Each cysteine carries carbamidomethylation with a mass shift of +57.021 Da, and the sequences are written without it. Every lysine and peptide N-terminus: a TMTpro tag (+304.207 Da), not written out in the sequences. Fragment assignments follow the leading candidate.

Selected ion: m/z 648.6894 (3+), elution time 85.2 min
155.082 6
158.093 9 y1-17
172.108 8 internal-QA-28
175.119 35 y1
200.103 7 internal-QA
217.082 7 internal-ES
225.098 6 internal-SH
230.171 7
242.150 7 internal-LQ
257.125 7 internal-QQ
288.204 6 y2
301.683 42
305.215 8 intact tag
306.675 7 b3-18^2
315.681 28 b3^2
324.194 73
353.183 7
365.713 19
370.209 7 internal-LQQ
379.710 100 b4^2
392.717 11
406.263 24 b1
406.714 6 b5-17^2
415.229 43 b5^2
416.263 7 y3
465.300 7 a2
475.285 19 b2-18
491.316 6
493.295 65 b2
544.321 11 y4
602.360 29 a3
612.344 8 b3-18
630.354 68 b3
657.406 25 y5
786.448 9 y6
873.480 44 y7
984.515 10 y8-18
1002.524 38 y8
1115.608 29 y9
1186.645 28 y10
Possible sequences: {"TSHQALESELQQLR": "99%"}
Calculated mass: 1943.0397 Da | Precursor error: +3.4 ppm | Cleavages seen: 13 of 13 | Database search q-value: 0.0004 | Protein match: Pre-B-cell leukemia transcription factor-interacting protein 1 (Pbxip1, A2VD12) | Residues: 318-331 | Organism: Rattus norvegicus | Observed mass: 1943.046 Da | Order taken from the database: none

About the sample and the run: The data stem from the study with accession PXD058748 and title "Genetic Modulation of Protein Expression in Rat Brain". Derived from Rattus norvegicus. Brain proteomes of two parental rat strains and 29 HXB/BXH recombinant inbred strains were profiled by TMT-based proteomics to map genetic regulation of protein expression. Runs are fractions of pooled TMT-labelled samples, so individual strains are mixed within each run. Experimental condition: material: whole brain. The protein sample was treated with trypsin for digestion. Data were collected with HCD fragmentation on Orbitrap Fusion.